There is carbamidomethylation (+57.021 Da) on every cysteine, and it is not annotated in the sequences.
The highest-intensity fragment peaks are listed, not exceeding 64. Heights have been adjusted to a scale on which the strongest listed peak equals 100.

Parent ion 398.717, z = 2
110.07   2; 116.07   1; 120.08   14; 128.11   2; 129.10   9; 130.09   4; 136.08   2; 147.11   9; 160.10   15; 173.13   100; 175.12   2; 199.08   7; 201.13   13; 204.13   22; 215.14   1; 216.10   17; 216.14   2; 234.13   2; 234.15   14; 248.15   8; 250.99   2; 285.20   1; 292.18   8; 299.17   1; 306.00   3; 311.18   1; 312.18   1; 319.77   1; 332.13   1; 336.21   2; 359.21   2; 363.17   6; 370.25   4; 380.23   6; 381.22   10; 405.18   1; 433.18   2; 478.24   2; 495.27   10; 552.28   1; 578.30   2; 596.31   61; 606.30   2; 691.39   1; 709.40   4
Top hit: SLTNFSK
Certainty: 0.99
Modified residues: none; Calculated monoisotopic mass: 795.4127 Da; Share of listed intensity explained: 73%; Backbone bonds with an ion: 6 of 6; Neutral mass: 795.419 Da; Order taken from the database: none
Ions assigned: y1 at 147.11 | y2 at 234.15 | y3 at 381.22 | y4 at 495.27 | y5 at 596.31 | y6 at 709.40 | b2 at 201.13 | y1-H2O at 129.10 | y1-NH3 at 130.09 | y2-H2O at 216.14 | y4-NH3 at 478.24 | y5-H2O at 578.30 | y6-H2O at 691.39 | a2 at 173.13 | int LT at 215.14 | int TN at 216.10 | int TNF at 363.17 | imm(F) at 120.08

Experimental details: Sample origin: Homo sapiens. Proteolysis: trypsin. Ion dissociation was performed by HCD.